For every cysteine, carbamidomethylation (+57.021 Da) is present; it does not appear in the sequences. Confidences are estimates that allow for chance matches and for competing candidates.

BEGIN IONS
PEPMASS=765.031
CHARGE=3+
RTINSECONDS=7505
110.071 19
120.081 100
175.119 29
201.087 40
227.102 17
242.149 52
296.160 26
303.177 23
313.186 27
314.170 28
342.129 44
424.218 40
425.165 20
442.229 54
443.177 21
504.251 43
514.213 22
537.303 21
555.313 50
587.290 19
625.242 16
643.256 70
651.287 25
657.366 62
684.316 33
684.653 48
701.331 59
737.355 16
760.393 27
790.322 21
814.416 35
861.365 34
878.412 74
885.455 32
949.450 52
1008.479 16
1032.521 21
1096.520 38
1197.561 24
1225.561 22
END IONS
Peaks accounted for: 120.081 is Imm-F | 175.119 is y1 | 201.087 is b2 | 227.102 is internal-PE | 242.149 is internal-LQ | 296.160 is b3-H2O | 303.177 is y2 | 313.186 is internal-ALQ | 314.170 is b3 | 342.129 is internal-PED | 424.218 is b4-H2O | 442.229 is b4 | 443.177 is internal-PEDT | 504.251 is y4 | 514.213 is internal-PEDTA | 537.303 is b5-H2O | 555.313 is b5 | 587.290 is y5-CH4SO | 643.256 is internal-PEDTAE | 651.287 is y5 | 701.331 is y6-CH4SO | 814.416 is y7-CH4SO | 861.365 is y15-NH3++ | 878.412 is y7 | 885.455 is y8-CH4SO | 949.450 is y8 | 1032.521 is y9-CH4SO | 1096.520 is y9 | 1197.561 is b11 | 1225.561 is y10
Potential peptides:
#1 EALQIPEDTAEFAINM[+15.9949]SNQR [near certain]
Modified residues: oxidation on M16 | Calculated mass: 2292.0692 Da | Matched intensity: 80% | Bonds covered: 12 of 19

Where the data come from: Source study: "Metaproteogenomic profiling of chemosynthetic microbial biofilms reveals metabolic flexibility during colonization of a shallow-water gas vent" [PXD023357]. Metaproteogenomic study of filamentous chemosynthetic microbial biofilms at a shallow-water CO2/H2S gas vent, comparing a young biofilm (grown 4 days on glass slides) with an established filament community on rocks. One sample of each stage was analysed by label-free metaproteomics, with metagenomes used for protein identification. Recorded for this sample: organism: microbial mat metagenome (Epsilon- and Gammaproteobacteria); material: filamentous microbial biofilm; setting: shallow-water marine gas vent, about 3 m depth; extract: total protein, Laemmli buffer and urea, in-gel trypsin digest; method: label-free nanoLC-MS/MS, C18, Q Exactive HF, data-dependent acquisition. Proteins were subjected to digestion with trypsin.